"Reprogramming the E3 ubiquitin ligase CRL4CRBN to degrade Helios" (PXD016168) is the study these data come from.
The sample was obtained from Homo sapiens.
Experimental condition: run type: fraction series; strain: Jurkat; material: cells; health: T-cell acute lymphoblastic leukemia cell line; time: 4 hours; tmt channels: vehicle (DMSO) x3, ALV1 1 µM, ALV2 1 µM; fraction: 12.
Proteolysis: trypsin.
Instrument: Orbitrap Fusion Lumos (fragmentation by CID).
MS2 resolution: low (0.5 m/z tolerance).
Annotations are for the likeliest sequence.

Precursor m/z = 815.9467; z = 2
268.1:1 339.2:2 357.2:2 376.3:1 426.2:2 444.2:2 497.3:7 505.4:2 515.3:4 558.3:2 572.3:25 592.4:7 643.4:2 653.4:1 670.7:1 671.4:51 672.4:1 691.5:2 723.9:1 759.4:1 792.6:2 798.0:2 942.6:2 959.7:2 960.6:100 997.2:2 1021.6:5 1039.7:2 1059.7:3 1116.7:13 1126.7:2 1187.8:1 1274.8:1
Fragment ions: 376.3: y1, 505.4: y2, 592.4: y3, 691.5: y4, 792.6: y5, 960.6: y7, 1059.7: y8, 1116.7: y9, 444.2: b5, 515.3: b6, 572.3: b7, 671.4: b8, 1039.7: b12, 1126.7: b13, 942.6: y7-H2O, 339.2: b4-H2O, 426.2: b5-H2O, 497.3: b6-H2O, 653.4: b8-H2O, 1021.6: b12-H2O, 643.4: a8, 672.4: b8 isotope
Possible sequences:
1. [Acetyl]-AATASAGVPATVSEK[TMT6plex] (0.99)
Modifications: acetylation on the N-terminus and a TMT 6/10/11-plex tag on K15
Chemical formula: C67[13C]4H120N17[15N]O25
Error: +0.7 ppm
Intensity explained: 93%
Bond coverage: 9 of 14
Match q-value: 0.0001
Organism: Homo sapiens